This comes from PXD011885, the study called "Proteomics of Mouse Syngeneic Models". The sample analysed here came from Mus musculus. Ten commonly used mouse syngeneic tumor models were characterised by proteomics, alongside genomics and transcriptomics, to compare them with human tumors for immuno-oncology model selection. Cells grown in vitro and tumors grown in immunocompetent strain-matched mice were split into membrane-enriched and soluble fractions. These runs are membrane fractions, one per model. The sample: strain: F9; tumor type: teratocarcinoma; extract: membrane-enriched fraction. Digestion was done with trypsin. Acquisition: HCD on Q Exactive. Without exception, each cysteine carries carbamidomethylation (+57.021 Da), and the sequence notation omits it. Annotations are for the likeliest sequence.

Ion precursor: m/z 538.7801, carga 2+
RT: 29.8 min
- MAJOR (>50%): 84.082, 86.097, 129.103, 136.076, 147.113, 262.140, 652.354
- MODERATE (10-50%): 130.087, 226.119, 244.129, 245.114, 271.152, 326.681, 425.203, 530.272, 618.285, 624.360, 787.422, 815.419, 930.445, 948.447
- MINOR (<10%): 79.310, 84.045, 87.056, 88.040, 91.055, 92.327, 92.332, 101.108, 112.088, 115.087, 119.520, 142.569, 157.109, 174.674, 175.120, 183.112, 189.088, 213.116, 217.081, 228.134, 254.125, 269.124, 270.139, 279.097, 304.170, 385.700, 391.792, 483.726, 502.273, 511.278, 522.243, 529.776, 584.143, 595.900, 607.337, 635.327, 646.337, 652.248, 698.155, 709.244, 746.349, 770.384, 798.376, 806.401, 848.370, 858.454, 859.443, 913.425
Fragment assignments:
147.113: y1
262.140: y2
425.203: y3
806.401: y7
271.152: b2
213.116: b4++
270.139: b5++
652.354: b6
326.681: b6++
815.419: b7
930.445: b8
129.103: y1-H2O
130.087: y1-NH3
244.129: y2-H2O
245.114: y2-NH3
254.125: b2-NH3
522.243: b5-NH3
635.327: b6-NH3
913.425: b8-NH3
624.360: a6
787.422: a7
529.776: prec-H2O++
228.134: internal NL
269.124: internal NPG
279.097: internal YD
84.082: imm(K-NH3)
86.097: imm(L/I)
87.056: imm(N)
88.040: imm(D)
101.108: imm(K)
112.088: imm(R-NH3)
136.076: imm(Y)
Best match: RNPGNLYDK, 0.99
Formula: C46H73N15O15
Theoretical neutral mass: 1075.5411 Da
Bond coverage: 6 of 8
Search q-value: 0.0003
From protein: Dolichyl-diphosphooligosaccharide--protein glycosyltransferase subunit STT3B (Stt3b, Q3TDQ1)
Protein positions: 502-510
Protein's organism: Mus musculus
Observed mass: 1075.546 Da
Order taken from the database: R1-N2, P3-G4